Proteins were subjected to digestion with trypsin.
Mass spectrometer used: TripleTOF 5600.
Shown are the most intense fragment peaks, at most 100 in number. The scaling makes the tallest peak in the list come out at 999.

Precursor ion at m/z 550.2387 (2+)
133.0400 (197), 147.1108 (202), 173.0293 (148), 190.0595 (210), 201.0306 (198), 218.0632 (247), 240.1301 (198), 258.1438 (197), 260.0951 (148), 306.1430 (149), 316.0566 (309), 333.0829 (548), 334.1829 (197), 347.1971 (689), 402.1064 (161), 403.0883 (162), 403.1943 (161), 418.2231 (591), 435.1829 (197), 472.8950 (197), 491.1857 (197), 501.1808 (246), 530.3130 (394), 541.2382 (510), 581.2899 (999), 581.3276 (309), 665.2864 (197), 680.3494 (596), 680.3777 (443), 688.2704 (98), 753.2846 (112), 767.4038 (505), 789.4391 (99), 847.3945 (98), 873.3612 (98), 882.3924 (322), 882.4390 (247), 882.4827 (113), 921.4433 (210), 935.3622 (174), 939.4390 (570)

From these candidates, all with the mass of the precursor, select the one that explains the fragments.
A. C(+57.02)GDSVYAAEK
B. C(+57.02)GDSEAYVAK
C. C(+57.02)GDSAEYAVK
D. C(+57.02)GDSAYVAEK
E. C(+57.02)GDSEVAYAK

Option A. b and y ion matches: 10 for A, 6 for B, 6 for C, 8 for D and 6 for E.

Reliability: 99%
Ion assignments: 147.1108 is y1 | 218.0632 is b2 | 258.1438 is y2-H2O | 306.1430 is int YAA | 333.0829 is b3 | 347.1971 is y3 | 402.1064 is b4-H2O | 418.2231 is y4 | 435.1829 is int YAAE | 501.1808 is b5-H2O | 541.2382 is precursor-H2O 2+ | 581.2899 is y5 | 680.3494 is y6 | 753.2846 is b7 | 767.4038 is y7 | 921.4433 is y9-H2O | 935.3622 is b9-H2O | 939.4390 is y9